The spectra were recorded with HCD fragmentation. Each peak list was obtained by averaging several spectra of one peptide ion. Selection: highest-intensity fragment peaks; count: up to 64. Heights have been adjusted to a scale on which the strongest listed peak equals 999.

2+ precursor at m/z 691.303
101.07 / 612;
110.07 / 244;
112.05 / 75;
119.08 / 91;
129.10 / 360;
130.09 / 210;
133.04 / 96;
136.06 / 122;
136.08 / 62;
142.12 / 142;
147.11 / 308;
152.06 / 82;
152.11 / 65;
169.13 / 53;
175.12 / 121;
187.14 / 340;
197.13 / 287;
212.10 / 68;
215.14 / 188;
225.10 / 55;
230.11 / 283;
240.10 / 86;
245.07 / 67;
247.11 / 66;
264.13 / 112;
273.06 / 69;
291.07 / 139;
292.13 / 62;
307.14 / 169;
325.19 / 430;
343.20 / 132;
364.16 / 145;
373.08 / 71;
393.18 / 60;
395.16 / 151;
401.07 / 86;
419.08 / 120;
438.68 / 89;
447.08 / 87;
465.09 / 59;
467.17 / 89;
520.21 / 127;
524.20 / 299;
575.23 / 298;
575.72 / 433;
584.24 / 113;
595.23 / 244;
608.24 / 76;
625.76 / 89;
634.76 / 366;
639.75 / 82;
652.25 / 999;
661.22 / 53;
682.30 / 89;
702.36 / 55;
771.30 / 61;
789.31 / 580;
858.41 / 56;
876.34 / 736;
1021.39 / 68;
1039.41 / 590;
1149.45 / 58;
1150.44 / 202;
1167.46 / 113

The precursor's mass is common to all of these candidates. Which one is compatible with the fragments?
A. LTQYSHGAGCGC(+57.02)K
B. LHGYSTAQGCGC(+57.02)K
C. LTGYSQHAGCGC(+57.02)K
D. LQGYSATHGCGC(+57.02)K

Answer: A, LTQYSHGAGCGC(+57.02)K. Per candidate, the matched b and y ions number 19 for A, 8 for B, 11 for C and 7 for D.

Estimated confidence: 99%
Explained peaks:
101.07: immonium Q
110.07: immonium H
129.10: y(1)-H2O+
130.09: y(1)-NH3+
133.04: immonium C(cam)
136.08: immonium Y
147.11: y(1)+
187.14: a(2)+
197.13: b(2)-H2O+
212.10: int. TQ-H2O
215.14: b(2)+
225.10: int. SH
230.11: int. TQ
264.13: int. QY-CO
292.13: int. QY
307.14: y(2)+
325.19: b(3)-H2O+
343.20: b(3)+
364.16: y(3)+
393.18: int. TQY
395.16: y(8)++
438.68: y(9)++
467.17: y(4)+
520.21: y(10)++
524.20: y(5)+
575.23: y(11)-H2O++
575.72: y(11)-NH3++
584.24: y(11)++
595.23: y(6)+
625.76: y(12)-H2O++
634.76: y(12)++
652.25: y(7)+
682.30: precursor-H2O++
789.31: y(8)+
858.41: b(8)+
876.34: y(9)+
1021.39: y(10)-H2O+
1039.41: y(10)+
1149.45: y(11)-H2O+
1150.44: y(11)-NH3+
1167.46: y(11)+